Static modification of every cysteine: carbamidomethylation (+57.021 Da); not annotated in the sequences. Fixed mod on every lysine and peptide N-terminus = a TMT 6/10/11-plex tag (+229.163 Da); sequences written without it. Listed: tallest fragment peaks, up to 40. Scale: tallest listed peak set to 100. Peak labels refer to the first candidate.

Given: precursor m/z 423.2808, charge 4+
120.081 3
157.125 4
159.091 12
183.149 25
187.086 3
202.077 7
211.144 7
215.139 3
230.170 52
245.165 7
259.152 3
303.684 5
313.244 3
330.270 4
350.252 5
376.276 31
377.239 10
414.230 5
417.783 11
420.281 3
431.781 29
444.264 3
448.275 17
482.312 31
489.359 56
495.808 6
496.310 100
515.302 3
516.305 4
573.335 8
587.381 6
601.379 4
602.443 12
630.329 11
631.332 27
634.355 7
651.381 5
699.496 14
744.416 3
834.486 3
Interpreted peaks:
- 376.276: y1 +K
- 489.359: y2 +L
- 602.443: y3 +I
- 699.496: y4 +P
- 350.252: y4 2+
- 377.239: b1 +F
- 448.275: b2 +A
- 634.355: b3 +W
- 496.310: b4 2+ +K
- 601.379: b6 2+ +PI
- 420.281: a2
- 183.149: internal PI-CO
- 211.144: internal PI
- 120.081: Imm-F
- 159.091: Imm-W
- 230.170: cleaved tag
Top hit: FAWKPILK (prob. 99%)
Calculated mass: 1689.0950 Da | Error: -0.5 ppm | Intensity explained: 65% | Bonds covered: 7 of 7 | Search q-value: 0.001 | Neutral mass: 1689.094 Da | Residues the ladder does not order: none

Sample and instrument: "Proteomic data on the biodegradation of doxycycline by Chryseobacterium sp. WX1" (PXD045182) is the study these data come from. Derived from Chryseobacterium sp. P567. Conditions of this sample: strain: WX1; material: cells; time: 24 h; medium: doxycycline degradation medium. The digesting enzyme was trypsin. Instrument: Orbitrap Exploris 480, HCD.